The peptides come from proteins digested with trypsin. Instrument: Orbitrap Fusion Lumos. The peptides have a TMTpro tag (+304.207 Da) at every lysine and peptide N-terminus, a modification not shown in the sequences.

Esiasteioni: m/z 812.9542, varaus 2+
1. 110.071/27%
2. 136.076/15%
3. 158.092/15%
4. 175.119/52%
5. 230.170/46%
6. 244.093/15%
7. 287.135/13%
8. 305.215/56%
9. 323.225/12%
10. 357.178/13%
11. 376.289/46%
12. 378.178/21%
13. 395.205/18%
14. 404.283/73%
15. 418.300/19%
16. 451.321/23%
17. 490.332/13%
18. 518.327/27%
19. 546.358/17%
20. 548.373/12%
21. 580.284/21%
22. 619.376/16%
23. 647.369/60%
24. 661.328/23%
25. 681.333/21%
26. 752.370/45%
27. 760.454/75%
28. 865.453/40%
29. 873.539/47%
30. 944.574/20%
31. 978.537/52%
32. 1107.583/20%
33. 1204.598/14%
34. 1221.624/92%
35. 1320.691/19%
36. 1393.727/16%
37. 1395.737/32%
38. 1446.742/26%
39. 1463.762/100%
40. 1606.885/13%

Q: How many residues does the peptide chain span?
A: A total of 12 residues.

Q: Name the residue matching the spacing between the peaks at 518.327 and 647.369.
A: The residue mass of glutamate (E) is 129.043, which matches the gap of 129.042.

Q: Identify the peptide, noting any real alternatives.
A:
1. VNELIATGQYGR: very strong

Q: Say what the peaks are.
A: 1221.624: y11, 760.454: b4, 404.283: b1, 647.369: b3, 305.215: tag ion, 175.119: y1, 978.537: y9, 873.539: b5, 376.289: a1, 752.370: y7, 865.453: y8, 518.327: b2, 378.178: y3-NH3, 580.284: y5, 681.333: y6, 944.574: b6, 1107.583: y10, 395.205: y3, 619.376: a3, 158.092: y1-NH3, 244.093: internal NE, 136.076: imm. Y, 1204.598: y11-NH3, 287.135: internal TGQ, 490.332: a2, 357.178: internal NEL

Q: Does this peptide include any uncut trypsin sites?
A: None.

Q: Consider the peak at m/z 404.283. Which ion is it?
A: For m/z 404.283, the assignment is b1: the first residue (V), charge 1+.